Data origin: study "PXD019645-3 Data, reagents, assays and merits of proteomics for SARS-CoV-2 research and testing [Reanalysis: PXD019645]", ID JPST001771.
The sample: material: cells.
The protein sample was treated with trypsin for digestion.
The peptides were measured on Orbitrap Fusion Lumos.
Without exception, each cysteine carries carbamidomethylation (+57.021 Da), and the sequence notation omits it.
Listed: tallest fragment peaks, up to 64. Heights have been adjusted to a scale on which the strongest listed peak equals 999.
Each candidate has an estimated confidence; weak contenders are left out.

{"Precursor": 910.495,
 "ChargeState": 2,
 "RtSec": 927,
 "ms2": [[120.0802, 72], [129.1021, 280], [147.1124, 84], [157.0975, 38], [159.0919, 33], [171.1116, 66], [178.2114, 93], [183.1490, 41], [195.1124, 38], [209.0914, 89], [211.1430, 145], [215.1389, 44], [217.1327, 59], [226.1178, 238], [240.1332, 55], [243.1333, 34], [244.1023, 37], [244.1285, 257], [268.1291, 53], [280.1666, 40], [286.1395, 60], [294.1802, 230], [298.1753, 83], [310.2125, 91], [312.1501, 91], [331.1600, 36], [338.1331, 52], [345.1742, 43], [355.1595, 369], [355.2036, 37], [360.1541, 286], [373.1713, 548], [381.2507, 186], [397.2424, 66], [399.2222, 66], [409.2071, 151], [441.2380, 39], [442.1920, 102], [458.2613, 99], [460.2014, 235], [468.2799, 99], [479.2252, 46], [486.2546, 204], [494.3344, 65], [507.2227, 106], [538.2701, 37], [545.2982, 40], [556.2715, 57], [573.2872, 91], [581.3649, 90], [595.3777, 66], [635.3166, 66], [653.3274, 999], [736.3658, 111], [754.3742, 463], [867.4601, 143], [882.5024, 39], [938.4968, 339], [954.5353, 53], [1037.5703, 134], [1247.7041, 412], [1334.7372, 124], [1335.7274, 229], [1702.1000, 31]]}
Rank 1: DKEISPLVAITPFDFK (prob. 99%)
PTMs: none | Elemental formula: C86H134N18O25 | Calculated monoisotopic mass: 1818.9768 Da | Intensity explained: 79% | Cleavages seen: 13 of 15 | Neutral mass: 1818.975 Da
Assignments:
120.0802  immonium F
129.1021  y1-18
147.1124  y1
171.1116  internal-VA
183.1490  internal-PL-28
211.1430  internal-PL
215.1389  internal-IT
226.1178  b2-18
243.1333  internal-EI
244.1285  b2
280.1666  internal-ISP-18
294.1802  y2
298.1753  internal-ISP
310.2125  internal-PLV
345.1742  a3
355.1595  b3-18
360.1541  internal-PFD
373.1713  b3
381.2507  internal-PLVA
397.2424  internal-SPLV
409.2071  y3
458.2613  a4
486.2546  b4
494.3344  internal-PLVAI
507.2227  internal-PFDF
538.2701  y4-18
556.2715  y4
573.2872  b5
595.3777  internal-PLVAIT
635.3166  y5-18
653.3274  y5
736.3658  y6-18
754.3742  y6
867.4601  y7
938.4968  y8
1037.5703  y9
1247.7041  y11
1334.7372  y12